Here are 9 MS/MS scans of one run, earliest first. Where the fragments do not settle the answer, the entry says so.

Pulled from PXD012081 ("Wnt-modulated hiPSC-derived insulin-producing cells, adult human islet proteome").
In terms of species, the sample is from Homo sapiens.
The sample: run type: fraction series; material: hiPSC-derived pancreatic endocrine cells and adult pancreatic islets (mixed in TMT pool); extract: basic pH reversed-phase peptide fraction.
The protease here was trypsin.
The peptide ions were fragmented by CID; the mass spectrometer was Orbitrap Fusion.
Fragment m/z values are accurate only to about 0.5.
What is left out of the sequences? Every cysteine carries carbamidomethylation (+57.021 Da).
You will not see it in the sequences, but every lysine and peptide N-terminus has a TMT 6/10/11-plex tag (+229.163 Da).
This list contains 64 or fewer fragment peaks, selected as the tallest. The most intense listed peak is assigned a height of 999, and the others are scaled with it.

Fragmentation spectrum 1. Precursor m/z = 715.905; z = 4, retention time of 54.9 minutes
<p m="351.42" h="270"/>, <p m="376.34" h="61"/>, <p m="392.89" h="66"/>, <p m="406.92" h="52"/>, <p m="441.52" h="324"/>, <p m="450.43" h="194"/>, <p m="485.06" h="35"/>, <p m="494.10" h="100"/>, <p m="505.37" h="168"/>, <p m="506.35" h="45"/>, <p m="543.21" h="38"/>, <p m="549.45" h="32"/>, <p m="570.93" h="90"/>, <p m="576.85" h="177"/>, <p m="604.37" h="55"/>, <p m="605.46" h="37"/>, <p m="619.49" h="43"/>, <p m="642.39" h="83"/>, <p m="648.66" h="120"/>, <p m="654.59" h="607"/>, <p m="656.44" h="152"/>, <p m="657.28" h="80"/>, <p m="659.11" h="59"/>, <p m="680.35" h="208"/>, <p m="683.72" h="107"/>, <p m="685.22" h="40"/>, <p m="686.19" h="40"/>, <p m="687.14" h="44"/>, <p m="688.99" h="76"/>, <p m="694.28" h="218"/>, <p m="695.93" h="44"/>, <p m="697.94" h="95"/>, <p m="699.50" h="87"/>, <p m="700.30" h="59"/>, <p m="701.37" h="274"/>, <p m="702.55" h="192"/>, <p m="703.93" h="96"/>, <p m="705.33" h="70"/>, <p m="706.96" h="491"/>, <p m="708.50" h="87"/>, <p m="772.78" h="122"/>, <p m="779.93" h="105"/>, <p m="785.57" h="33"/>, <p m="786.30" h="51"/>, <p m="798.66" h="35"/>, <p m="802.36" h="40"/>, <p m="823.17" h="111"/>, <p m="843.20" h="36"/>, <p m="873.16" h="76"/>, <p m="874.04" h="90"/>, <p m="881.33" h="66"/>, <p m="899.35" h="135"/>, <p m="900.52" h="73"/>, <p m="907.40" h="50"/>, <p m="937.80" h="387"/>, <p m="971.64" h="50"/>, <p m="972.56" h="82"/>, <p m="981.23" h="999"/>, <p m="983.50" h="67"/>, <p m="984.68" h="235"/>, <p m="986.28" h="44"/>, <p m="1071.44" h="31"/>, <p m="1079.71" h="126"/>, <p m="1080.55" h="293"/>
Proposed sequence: SSEPVKETVQTTQSPTPVEK picked at isotope +1 - secure
Molecular formula: C116[13C]12H214N27[15N]3O42 | Residues the ladder does not order: S1-V9, Q10-Q13, E19-K20
Fragment annotation: 351.42 y(4) 2+ | 450.43 y(6) 2+ | 505.37 y(2) | 506.35 y(2) iso1 | 604.37 y(3) | 701.37 y(4) | 708.50 b(9) 2+ | 772.78 y(12) 2+ or b(10) 2+ | 802.36 y(5) | 823.17 y(13) 2+ or b(11) 2+ | 899.35 y(6) | 900.52 y(6) iso1 | 937.80 b(13) 2+ | 981.23 b(14) 2+ | 1080.55 b(16) 2+

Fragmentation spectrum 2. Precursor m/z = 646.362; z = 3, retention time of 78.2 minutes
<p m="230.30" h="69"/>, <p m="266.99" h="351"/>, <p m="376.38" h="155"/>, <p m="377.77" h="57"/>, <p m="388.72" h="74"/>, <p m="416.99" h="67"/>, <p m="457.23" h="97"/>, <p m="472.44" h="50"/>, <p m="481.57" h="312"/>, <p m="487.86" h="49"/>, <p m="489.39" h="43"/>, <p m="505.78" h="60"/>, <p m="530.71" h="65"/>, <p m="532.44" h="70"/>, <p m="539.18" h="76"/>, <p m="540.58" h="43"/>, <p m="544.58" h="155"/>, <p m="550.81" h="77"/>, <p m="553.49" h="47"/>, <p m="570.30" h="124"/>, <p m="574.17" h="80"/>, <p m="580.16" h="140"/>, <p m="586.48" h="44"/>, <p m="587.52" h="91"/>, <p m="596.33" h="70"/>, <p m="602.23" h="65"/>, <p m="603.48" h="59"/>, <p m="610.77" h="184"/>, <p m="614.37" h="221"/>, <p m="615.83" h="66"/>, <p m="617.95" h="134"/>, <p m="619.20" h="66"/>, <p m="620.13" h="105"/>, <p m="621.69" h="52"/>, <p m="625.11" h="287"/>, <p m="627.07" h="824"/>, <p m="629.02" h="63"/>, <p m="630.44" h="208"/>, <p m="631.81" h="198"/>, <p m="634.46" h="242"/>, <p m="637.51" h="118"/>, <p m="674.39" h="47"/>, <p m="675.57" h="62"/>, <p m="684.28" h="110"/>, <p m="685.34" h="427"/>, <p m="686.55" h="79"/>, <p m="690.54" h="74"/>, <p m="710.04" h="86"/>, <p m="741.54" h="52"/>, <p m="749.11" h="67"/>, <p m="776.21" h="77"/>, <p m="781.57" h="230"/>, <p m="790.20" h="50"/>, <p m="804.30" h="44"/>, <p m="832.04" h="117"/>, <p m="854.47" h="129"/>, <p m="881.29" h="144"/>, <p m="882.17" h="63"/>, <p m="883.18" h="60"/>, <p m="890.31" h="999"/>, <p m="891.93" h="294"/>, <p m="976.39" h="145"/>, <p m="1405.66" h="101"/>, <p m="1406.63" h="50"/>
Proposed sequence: GVAIN(deam)FVTEEDKR - secure
Molecular formula: C80[13C]8H143N19[15N]2O27 | Residues the ladder does not order: G1-A3, V7-E9, E10-D11, K12-R13
Fragment annotation: 266.99 y(2) 2+ | 388.72 y(4) 2+ | 457.23 b(3) | 532.44 y(2) | 544.58 y(7)-H2O 2+ or y(7)-NH3 2+ | 553.49 y(7) 2+ | 570.30 b(4) | 617.95 y(8)-H2O 2+ | 627.07 y(8) 2+ | 630.44 y(3)-NH3 | 684.28 y(9) 2+ | 685.34 b(5) | 1405.66 b(11) | 1406.63 b(11) iso1

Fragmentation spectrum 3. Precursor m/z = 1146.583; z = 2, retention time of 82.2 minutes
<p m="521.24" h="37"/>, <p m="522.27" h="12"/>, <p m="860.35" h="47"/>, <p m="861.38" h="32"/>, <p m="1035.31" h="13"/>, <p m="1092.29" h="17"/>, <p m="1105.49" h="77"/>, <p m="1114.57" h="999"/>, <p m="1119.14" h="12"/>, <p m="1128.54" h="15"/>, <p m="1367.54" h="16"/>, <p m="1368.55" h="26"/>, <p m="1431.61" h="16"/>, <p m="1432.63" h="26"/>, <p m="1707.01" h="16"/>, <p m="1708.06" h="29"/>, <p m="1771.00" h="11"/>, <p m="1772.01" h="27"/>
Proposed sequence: KGTDIM(ox)YTGTLDCWR picked at isotope +1 - uncertain
Fragment annotation: 521.24 y(3) | 522.27 y(3) iso1 | 860.35 b(4) | 861.38 b(4) iso1 | 1771.00 b(12)

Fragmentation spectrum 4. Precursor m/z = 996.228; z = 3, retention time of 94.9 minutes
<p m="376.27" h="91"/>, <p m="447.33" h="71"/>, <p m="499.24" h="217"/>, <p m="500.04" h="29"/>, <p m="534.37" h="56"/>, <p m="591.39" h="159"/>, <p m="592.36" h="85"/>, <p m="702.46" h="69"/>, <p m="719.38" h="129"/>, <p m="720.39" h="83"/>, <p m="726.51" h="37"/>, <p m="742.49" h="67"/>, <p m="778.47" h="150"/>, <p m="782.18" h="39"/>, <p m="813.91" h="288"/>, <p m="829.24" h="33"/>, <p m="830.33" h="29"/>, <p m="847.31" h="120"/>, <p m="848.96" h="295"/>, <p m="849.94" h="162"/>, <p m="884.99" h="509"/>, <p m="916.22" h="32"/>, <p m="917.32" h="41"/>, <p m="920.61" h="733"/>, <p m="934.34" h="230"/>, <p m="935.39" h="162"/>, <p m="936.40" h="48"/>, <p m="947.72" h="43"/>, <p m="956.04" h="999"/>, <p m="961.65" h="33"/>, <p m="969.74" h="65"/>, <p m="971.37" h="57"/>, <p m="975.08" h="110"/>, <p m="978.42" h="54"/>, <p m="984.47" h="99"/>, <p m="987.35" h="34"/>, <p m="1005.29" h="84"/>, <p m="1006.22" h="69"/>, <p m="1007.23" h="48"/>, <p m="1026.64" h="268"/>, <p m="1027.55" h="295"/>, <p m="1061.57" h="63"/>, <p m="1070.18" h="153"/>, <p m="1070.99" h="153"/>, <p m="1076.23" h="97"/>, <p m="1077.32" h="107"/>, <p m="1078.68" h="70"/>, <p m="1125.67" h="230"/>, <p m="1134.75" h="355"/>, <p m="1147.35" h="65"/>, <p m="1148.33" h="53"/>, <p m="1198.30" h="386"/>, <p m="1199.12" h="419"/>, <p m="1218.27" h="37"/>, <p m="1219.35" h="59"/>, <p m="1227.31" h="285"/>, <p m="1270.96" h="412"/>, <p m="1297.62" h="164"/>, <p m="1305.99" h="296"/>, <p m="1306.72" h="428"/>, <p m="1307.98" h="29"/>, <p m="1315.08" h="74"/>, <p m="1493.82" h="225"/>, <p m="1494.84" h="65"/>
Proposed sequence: DKLAQ(deam)QQAAAAAAAAAAASQQGSAK - outside chance / DKLAQQQ(deam)AAAAAAAAAAASQQGSAK - outside chance / DKLAQQ(deam)QAAAAAAAAAAASQQGSAK - outside chance / DKLAQQQAAAAAAAAAAASQQGSAK picked at isotope +1 - outside chance
Fragment annotation (top candidate): 376.27 y(1) | 447.33 y(2) | 534.37 y(3) | 591.39 y(4) | 702.46 b(2) | 719.38 y(5) | 778.47 b(11) 2+ or y(16)-H2O 2+ | 813.91 b(12) 2+ or y(17)-H2O 2+ | 847.31 y(6) | 884.99 b(14) 2+ | 920.61 b(15) 2+ | 934.34 y(7) | 935.39 y(7) iso1 | 956.04 b(16) 2+ | 1027.55 b(18) 2+ | 1061.57 b(19)-H2O 2+ | 1070.99 b(19) 2+ | 1125.67 b(6)-H2O or b(20)-H2O 2+ | 1134.75 b(20) 2+ | 1199.12 b(21) 2+ | 1218.27 b(22)-H2O 2+ | 1227.31 b(22) 2+ | 1270.96 b(23) 2+ | 1297.62 b(24)-H2O 2+ or b(24)-NH3 2+ | 1305.99 b(24) 2+

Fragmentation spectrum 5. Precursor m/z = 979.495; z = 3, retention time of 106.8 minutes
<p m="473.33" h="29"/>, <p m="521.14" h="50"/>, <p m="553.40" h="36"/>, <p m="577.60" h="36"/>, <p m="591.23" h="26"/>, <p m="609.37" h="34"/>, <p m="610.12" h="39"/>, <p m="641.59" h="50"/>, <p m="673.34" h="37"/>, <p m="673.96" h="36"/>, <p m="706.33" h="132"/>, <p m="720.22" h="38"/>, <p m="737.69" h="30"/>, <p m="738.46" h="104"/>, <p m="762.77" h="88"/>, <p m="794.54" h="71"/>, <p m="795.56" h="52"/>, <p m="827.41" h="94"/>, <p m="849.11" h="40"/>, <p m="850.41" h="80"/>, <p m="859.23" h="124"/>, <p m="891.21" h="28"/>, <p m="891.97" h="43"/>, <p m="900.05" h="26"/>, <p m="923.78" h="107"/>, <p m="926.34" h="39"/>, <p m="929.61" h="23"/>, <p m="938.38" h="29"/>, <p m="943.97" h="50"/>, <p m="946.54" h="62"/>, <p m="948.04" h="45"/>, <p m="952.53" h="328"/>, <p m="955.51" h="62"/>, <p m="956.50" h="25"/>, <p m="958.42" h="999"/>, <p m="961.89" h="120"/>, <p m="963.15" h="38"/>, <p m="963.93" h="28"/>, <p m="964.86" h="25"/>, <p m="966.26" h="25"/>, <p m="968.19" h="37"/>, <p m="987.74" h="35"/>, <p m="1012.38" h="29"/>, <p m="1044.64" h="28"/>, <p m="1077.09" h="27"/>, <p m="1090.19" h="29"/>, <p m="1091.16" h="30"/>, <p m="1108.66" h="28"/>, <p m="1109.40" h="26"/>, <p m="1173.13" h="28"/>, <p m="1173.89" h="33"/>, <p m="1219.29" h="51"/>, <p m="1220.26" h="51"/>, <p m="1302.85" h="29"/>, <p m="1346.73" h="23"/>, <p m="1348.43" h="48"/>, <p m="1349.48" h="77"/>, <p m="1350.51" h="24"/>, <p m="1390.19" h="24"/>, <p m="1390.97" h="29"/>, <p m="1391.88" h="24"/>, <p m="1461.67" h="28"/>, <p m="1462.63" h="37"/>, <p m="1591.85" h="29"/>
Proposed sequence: KM(ox)QQNIQELEEQLEEEESAR picked at isotope +1 - favoured / KM(ox)QQN(deam)IQELEEQLEEEESAR - outside chance
Fragment annotation (top candidate): 591.23 y(5) | 610.12 y(10) 2+ | 706.33 a(2) | 720.22 y(6) | 849.11 y(7) | 859.23 b(10) 2+ | 923.78 b(11) 2+ | 1090.19 y(9) | 1173.13 b(15) 2+ | 1219.29 y(10) | 1348.43 y(11) | 1461.67 y(12)

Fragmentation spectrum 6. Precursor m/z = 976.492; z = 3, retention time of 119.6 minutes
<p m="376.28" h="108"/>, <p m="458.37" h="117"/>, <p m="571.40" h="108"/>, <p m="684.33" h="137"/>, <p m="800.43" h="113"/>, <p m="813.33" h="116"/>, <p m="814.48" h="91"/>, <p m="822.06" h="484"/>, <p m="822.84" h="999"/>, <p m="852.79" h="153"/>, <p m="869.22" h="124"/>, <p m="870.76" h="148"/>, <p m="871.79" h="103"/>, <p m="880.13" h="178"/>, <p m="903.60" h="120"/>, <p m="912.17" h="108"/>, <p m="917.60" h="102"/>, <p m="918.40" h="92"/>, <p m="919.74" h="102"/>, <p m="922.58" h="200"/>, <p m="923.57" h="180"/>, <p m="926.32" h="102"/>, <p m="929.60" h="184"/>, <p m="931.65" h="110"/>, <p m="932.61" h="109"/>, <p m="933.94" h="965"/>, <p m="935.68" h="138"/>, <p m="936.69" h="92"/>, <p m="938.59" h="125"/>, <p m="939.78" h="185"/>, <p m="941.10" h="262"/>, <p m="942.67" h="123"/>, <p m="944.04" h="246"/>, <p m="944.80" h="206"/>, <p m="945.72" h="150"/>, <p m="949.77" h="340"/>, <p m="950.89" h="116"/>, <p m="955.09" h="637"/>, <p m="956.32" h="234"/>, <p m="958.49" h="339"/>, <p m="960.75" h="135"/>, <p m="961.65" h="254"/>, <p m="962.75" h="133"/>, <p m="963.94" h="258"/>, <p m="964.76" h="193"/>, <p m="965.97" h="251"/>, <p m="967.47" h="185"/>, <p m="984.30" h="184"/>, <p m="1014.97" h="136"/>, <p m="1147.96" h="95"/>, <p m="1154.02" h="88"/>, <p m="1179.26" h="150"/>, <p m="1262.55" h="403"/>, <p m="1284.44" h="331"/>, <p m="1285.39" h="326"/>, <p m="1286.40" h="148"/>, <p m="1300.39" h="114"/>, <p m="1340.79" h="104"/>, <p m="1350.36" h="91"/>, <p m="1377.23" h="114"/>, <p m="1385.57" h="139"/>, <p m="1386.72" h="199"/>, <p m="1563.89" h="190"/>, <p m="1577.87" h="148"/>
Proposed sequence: VEIIANDQGN(deam)RTTPSYVAFTDTER - favoured / VEILANDQGN(deam)RTTPSYVAFTDTER - outside chance / VEIIANDQGNR(cit)TTPSYVAFTDTER - outside chance
Fragment annotation (top candidate): 684.33 b(4) | 822.84 y(14) 2+ | 869.22 b(6) | 870.76 b(14) 2+ or y(15)-H2O 2+ | 880.13 y(15) 2+ | 984.30 b(7) | 1154.02 b(19) 2+ | 1179.26 y(21) 2+ | 1262.55 b(21) 2+ | 1284.44 b(10) | 1300.39 y(23) 2+ | 1377.23 b(23) 2+

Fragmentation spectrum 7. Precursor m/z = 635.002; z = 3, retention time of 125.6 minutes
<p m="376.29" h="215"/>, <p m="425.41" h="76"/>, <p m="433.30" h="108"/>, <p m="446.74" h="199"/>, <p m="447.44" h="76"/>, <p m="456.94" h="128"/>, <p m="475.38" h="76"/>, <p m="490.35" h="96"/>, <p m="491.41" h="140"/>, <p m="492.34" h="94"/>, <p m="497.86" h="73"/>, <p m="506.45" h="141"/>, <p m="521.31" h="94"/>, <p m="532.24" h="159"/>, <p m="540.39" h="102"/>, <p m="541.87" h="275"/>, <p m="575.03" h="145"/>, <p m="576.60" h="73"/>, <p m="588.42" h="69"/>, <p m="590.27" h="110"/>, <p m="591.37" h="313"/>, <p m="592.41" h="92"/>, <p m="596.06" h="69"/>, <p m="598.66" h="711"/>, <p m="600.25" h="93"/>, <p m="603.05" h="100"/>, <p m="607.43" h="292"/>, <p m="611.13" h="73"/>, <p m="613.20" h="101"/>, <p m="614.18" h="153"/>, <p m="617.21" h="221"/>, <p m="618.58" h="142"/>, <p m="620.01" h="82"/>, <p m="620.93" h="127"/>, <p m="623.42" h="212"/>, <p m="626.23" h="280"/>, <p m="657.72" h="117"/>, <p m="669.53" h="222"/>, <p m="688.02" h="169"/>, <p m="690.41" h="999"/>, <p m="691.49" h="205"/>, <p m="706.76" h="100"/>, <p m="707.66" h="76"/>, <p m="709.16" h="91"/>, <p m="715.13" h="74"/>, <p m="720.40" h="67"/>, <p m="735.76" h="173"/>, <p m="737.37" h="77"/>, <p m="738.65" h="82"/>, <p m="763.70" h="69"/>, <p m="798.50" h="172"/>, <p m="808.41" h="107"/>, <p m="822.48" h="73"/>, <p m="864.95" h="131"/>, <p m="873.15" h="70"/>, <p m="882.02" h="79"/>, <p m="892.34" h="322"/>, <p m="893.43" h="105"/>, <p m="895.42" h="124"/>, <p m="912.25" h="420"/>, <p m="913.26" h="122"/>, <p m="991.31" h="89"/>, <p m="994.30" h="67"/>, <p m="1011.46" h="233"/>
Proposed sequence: TFLVW(ox)VNEEDHLR - probable
Molecular formula: C84[13C]4H132N21[15N]O25 | Residues the ladder does not order: T1-L3
Fragment annotation: 425.41 y(3) | 456.94 y(7) 2+ | 506.45 y(8) 2+ | 540.39 y(4) | 591.37 b(3) | 592.41 b(3) iso1 | 607.43 y(9) 2+ | 690.41 b(4) | 691.49 b(4) iso1 | 798.50 y(6) | 808.41 b(11) 2+ | 864.95 b(12) 2+ | 892.34 b(5) | 893.43 b(5) iso1 | 912.25 y(7) | 913.26 y(7) iso1 | 1011.46 y(8)

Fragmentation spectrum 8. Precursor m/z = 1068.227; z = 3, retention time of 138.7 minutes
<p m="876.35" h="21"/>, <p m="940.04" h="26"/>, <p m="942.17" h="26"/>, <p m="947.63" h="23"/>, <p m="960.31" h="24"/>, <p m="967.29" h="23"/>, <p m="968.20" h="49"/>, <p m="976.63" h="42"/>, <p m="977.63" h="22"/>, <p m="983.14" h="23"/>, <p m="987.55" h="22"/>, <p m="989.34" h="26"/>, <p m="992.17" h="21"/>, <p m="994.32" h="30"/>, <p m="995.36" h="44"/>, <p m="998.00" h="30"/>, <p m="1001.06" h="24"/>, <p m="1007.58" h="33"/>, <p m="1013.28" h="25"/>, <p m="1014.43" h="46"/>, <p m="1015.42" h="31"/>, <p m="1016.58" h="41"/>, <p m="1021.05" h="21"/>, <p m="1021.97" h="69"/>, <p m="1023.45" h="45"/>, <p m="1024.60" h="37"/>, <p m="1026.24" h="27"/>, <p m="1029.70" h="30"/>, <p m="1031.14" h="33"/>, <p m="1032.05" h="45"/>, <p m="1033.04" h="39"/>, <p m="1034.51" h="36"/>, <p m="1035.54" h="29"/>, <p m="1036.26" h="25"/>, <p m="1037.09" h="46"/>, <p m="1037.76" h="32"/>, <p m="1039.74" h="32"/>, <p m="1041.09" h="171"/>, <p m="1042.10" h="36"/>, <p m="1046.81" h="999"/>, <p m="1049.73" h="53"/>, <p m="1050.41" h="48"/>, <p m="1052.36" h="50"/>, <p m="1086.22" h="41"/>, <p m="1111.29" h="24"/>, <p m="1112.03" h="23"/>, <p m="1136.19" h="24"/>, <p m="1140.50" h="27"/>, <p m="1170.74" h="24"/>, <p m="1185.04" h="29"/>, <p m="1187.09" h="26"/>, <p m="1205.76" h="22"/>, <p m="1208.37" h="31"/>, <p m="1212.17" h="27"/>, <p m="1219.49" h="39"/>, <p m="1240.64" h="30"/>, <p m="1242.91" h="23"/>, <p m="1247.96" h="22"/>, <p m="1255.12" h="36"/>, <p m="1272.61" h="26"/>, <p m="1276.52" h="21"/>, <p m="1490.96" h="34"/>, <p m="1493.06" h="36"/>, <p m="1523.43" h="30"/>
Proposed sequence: LGEEAFFYHSNCKEPGIAGLM(ox)K picked at isotope +1 - uncertain / LGEEAFFYHSNCKEP(ox)GIAGLMK picked at isotope +1 - outside chance
The fragments leave the site open.
Fragment annotation (top candidate): 876.35 b(6) | 1023.45 b(7) | 1024.60 b(7) iso1

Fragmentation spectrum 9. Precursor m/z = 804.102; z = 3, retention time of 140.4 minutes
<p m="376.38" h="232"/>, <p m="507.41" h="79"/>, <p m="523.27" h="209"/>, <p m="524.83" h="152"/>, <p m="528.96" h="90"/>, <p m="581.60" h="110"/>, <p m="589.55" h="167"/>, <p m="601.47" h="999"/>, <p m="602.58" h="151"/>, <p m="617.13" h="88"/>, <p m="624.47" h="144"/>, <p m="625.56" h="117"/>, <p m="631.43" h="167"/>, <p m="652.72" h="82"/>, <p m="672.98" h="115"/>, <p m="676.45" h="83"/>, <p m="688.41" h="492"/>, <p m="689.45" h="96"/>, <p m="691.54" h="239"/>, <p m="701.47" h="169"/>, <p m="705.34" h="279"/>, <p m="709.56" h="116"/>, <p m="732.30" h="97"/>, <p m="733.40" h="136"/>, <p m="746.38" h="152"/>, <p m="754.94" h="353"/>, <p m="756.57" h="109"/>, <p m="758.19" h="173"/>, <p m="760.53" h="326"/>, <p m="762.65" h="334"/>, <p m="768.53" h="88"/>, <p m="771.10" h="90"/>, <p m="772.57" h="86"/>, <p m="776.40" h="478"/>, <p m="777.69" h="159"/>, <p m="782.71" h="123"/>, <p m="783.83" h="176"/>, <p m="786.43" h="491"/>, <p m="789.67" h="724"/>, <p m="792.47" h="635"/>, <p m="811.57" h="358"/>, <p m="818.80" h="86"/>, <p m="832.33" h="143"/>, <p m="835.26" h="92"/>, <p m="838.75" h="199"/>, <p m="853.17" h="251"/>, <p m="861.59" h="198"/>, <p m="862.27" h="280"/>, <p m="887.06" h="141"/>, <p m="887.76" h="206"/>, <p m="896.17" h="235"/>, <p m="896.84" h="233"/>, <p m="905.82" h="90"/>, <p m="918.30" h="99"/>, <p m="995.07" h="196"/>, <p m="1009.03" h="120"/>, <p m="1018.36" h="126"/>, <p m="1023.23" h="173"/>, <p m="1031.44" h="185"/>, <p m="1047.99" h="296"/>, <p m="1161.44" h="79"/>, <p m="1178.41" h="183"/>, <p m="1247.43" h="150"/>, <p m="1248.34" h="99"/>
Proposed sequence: FVLSGANIM(ox)CP(ox)GLTSPGAK - favoured
Fragment annotation: 376.38 y(1) | 507.41 b(8)-H2O 2+ | 589.55 b(3) | 601.47 y(4) | 602.58 y(4) iso1 | 617.13 y(10) 2+ | 676.45 b(4) | 688.41 y(5) | 689.45 y(5) iso1 | 733.40 b(5) | 754.94 b(12) 2+ | 786.43 b(6)-H2O | 789.67 y(6) | 811.57 b(13) 2+ | 853.17 b(14)-H2O 2+ | 862.27 b(14) 2+ | 905.82 b(15) 2+ | 1161.44 b(9)-NH3